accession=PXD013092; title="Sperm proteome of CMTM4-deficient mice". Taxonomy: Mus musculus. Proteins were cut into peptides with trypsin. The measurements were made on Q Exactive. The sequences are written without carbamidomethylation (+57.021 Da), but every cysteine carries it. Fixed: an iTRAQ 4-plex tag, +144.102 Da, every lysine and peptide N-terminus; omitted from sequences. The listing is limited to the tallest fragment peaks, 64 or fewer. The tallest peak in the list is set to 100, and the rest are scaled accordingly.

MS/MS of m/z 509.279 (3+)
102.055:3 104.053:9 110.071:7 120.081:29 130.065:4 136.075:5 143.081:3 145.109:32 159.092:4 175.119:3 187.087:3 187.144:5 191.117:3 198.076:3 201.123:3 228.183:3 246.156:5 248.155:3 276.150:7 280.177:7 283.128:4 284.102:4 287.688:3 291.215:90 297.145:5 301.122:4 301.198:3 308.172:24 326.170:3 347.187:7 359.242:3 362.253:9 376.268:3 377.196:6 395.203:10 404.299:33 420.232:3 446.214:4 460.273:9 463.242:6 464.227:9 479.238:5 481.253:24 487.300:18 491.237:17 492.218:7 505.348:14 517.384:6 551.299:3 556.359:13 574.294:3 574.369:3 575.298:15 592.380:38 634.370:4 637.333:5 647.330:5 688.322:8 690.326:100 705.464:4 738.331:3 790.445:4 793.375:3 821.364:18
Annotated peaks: 291.215 -> y1+ +K; 404.299 -> y2+ +L; 505.348 -> y3+ +T; 592.380 -> y4+ +S; 705.464 -> y5+ +I; 276.150 -> b1+ +M; 347.187 -> b2+ +A; 460.273 -> b3+ +L; 575.298 -> b4+ +D; 690.326 -> b5+ +D; 821.364 -> b6+ +M; 574.369 -> y4-H2O+; 287.688 -> y4-H2O++; 248.155 -> a1+; 793.375 -> a6+; 201.123 -> internal IS; 104.053 -> immonium M; 145.109 -> whole tag
Proposed sequence: MALDDMISTLK
ID confidence: very strong, 99%
PTMs: only the fixed ones; Theoretical neutral mass: 1524.8135 Da; Matched intensity: 55%; From protein: T-complex protein 1 subunit gamma (Cct3, P80318); Position in protein: 128-138; Order taken from the database: none